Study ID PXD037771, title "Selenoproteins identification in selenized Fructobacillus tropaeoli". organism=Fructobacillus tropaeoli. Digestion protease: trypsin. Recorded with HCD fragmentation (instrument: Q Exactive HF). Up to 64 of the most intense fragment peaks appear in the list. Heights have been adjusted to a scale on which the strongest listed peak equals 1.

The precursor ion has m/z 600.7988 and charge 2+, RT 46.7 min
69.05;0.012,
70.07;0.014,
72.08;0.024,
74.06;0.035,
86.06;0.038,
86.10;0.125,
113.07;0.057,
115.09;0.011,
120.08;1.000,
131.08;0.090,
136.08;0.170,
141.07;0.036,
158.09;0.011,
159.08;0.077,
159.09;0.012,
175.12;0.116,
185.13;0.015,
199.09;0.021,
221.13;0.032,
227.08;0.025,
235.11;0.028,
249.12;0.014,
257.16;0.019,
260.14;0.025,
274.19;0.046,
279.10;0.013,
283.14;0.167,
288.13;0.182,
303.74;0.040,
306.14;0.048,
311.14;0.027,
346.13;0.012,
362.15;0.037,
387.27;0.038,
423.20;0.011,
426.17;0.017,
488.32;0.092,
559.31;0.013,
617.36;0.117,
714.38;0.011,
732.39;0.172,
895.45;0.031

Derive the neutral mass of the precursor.
Mass (neutral) 1199.583 Da, computed as (m/z − 1.00728) × 2.

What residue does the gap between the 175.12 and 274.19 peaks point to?
The step is 99.07; valine (V) has residue mass 99.07 and matches it.

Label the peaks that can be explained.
[(175.12, "y1"), (274.19, "y2"), (387.27, "y3"), (488.32, "y4"), (617.36, "y5"), (732.39, "y6"), (895.45, "y7"), (159.08, "b2"), (306.14, "b3"), (158.09, "y1-NH3"), (257.16, "y2-NH3"), (714.38, "y6-H2O"), (141.07, "b2-H2O"), (288.13, "b3-H2O"), (131.08, "a2"), (221.13, "internal-TF-CO"), (249.12, "internal-TF"), (279.10, "internal-YD"), (283.14, "internal-FY-CO"), (311.14, "internal-FY"), (426.17, "internal-FYD"), (72.08, "immonium V"), (74.06, "immonium T"), (86.10, "immonium L/I"), (120.08, "immonium F"), (136.08, "immonium Y")]

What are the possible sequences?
{"GTFYDETLVR": "99%"}

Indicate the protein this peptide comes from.
Glycosyltransferase involved in cell wall bisynthesis (RfaB) (R53137_KAKDMLNK_00289, A0ABN9YKS3), residues 199 to 208 (other genes whose proteins hold it: 1).